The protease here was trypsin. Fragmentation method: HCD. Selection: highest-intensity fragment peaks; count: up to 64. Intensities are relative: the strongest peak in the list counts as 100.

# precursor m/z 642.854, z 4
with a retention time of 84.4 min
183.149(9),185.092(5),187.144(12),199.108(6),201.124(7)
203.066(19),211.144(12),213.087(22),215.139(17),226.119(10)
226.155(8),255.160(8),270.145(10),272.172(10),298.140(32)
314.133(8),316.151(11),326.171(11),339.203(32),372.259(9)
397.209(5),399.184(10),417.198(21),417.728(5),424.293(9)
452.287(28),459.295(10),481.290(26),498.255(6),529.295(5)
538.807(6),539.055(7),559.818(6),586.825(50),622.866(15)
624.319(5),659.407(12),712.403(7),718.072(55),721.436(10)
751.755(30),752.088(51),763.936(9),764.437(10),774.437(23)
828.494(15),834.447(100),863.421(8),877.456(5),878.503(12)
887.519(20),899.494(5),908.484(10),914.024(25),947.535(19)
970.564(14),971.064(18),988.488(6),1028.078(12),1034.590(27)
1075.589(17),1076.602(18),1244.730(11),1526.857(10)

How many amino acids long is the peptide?
A total of 24 residues.

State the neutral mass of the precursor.
From (m/z − 1.00728) × 4 we get 2567.387 Da.

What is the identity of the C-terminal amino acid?
K = lysine.

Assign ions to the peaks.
{"372.259": "y3", "459.295": "y4", "659.407": "y6", "774.437": "y7", "887.519": "y8", "1034.590": "y9", "1244.730": "y11", "622.866": "y11^2", "1526.857": "y14", "763.936": "y14^2", "878.503": "y16^2", "914.024": "y17^2", "970.564": "y18^2", "1028.078": "y19^2", "1076.602": "y20^2", "718.072": "y20^3", "751.755": "y21^3", "203.066": "b2", "316.151": "b3", "417.198": "b4", "298.140": "b3-H2O", "399.184": "b4-H2O", "314.133": "internal TPD", "326.171": "internal PDI", "339.203": "internal QPL", "397.209": "internal PDIA", "498.255": "internal PDIAT", "752.088": "y21^3+i", "764.437": "y14^2+i", "971.064": "y18^2+i"}

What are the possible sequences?
DSITPDIATKPGQPLFLDSISPKK (confidence 0.99)

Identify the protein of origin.
Zinc finger protein 800 (ZNF800, Q2TB10), residues 316 to 339.

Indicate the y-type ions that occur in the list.
y3, y4, y6, y7, y8, y9, y11, y14, y16, y17, y18, y19, y20 and y21.